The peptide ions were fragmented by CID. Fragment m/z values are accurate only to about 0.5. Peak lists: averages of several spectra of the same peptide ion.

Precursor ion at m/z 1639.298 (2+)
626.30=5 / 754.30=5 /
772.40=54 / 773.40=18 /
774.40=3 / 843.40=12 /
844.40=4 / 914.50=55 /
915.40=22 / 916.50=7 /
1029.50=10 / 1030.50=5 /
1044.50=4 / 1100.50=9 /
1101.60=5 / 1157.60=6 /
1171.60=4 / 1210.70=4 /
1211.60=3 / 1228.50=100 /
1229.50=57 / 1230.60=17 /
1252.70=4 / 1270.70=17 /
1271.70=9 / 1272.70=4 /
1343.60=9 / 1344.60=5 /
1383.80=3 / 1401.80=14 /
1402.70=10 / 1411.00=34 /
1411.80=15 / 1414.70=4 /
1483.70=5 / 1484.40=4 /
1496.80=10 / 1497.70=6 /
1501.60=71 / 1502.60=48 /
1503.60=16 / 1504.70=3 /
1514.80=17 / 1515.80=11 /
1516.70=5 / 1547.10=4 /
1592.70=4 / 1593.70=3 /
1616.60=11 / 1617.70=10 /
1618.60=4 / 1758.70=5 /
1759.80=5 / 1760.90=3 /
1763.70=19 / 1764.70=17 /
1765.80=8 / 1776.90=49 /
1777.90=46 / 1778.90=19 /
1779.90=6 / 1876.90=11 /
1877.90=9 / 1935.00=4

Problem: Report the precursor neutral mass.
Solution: Multiplying (m/z − 1.00728) by 2 gives a neutral mass of 3276.581 Da.

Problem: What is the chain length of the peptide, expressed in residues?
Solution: The peptide is 33 residues long.

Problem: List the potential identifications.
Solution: VSVGDKTQTGALIMIFDSADGAADAAPAQAEEK
Conf.: confident, 99%
Close rivals: n/a

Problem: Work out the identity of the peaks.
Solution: y7-H2O 754.30, y7 772.40, y7 isotope 773.40, y8 843.40, y8 isotope 844.40, y9 914.50, y9 isotope 915.40, y10 1029.50, y10 isotope 1030.50, b11 1044.50, y11 1100.50, y11 isotope 1101.60, b12 1157.60, y12 1171.60, y13-H2O 1210.70, y13 1228.50, y13 isotope 1229.50, b13-H2O 1252.70, b13 1270.70, b13 isotope 1271.70, y14 1343.60, y14 isotope 1344.60, b14-H2O 1383.80, b14 1401.80, b14 isotope 1402.70, y28^2+ 1411.00, y15 1414.70, y16-H2O 1483.70, b15-H2O or y30^2+ 1496.80, y16 1501.60, y16 isotope 1502.60, b15 1514.80, b15 isotope 1515.80, y17 1616.60, y17 isotope 1617.70, y18 1763.70, y18 isotope 1764.70, b17 1776.90, b17 isotope 1777.90, y19 1876.90, y19 isotope 1877.90, b19 1935.00

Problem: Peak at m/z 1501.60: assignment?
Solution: m/z 1501.60 = y16; the last 16 residues (SADGAADAAPAQAEEK), charge 1+.

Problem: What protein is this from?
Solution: Dihydrolipoyllysine-residue acetyltransferase component of pyruvate dehydrogenase complex (aceF, P06959), residues 59 to 91.

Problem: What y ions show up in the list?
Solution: y7, y8, y9, y10, y11, y12, y13, y14, y15, y16, y17, y18, y19 and y28.

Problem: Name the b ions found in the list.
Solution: b11, b12, b13, b14, b15, b17 and b19.